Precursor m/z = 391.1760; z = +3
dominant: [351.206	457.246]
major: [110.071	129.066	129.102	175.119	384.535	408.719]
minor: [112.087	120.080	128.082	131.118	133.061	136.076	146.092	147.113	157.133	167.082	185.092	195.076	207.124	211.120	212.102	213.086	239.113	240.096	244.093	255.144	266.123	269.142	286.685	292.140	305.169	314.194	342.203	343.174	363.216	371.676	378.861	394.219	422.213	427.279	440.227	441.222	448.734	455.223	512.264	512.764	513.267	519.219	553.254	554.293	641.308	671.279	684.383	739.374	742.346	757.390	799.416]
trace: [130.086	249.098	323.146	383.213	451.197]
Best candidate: LQMQDDHER (90%)
Calculated mass: 1170.5088 Da
Precursor mass error: -2.2 ppm
Cleavages seen: 3 of 8
Species: Mus musculus
Precursor neutral mass: 1170.506 Da
Ions assigned: imm(H) (110.07) | imm(R-NH3) (112.09) | y1+ (175.12) | y3+ (441.22) | y5+ (671.28)

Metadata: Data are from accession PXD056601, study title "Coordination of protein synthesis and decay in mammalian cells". Taxon: Mus musculus. Protein cleavage by trypsin. Instrument: Orbitrap Exploris 480, HCD.